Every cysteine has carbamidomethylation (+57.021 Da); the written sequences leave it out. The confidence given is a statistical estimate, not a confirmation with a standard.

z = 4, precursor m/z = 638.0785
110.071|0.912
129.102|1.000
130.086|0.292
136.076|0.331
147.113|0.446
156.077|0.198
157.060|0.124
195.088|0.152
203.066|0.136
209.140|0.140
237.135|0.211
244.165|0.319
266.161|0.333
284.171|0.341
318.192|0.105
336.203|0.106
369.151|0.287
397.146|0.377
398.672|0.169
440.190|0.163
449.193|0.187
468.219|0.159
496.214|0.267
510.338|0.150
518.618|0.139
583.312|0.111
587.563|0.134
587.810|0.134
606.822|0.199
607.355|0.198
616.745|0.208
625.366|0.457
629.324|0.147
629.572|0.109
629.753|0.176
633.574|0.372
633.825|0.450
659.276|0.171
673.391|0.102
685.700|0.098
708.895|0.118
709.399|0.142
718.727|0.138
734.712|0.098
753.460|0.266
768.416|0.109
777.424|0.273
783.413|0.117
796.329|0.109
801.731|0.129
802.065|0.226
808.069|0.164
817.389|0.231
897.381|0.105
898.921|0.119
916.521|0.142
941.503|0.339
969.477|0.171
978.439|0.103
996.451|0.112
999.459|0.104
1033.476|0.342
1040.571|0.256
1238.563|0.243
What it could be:
* SDGHVYHTVHKDSGLYKDLLHK, probability 99%
Mass error: +1.0 ppm | Bond coverage: 14 of 21 | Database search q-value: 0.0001 | Protein match: Sodium-dependent phosphate transporter 2 (SLC20A2, Q08357) | Position in protein: 339-360 | Residues the ladder does not order: S1-D2, G3-H4, K11-L15
Ions assigned: [(110.071, "imm. H"), (129.102, "y1-H2O"), (130.086, "y1-NH3"), (136.076, "imm. Y"), (147.113, "y1"), (195.088, "int. GH"), (203.066, "b2"), (209.140, "int. HV-CO"), (237.135, "int. HV"), (266.161, "y2-H2O"), (284.171, "y2"), (369.151, "a4"), (397.146, "b4"), (398.672, "b7^2+"), (440.190, "b8-H2O^2+"), (449.193, "b8^2+"), (468.219, "a5"), (496.214, "b5"), (510.338, "y4"), (518.618, "y13^3+"), (587.563, "y20^4+"), (587.810, "y20^4+ isotope"), (607.355, "y5-H2O"), (625.366, "y5"), (633.574, "precursor-H2O^4+"), (633.825, "precursor-NH3^4+"), (659.276, "b6"), (708.895, "y12^2+"), (709.399, "y12^2+ isotope"), (753.460, "y6"), (768.416, "y13-H2O^2+"), (777.424, "y13^2+"), (796.329, "b7"), (801.731, "b21^3+"), (802.065, "b21^3+ isotope"), (817.389, "b15^2+"), (897.381, "b8"), (898.921, "b16^2+"), (916.521, "y7"), (978.439, "b9-H2O"), (996.451, "b9")]

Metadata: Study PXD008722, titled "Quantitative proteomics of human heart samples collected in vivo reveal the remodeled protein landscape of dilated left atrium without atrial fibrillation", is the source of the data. Biological source: Homo sapiens. Sample details: material: right atrium biopsy; clinical group: mitral valve regurgitation; fraction: 8. The proteins had been digested by trypsin. Setup: Q Exactive, HCD.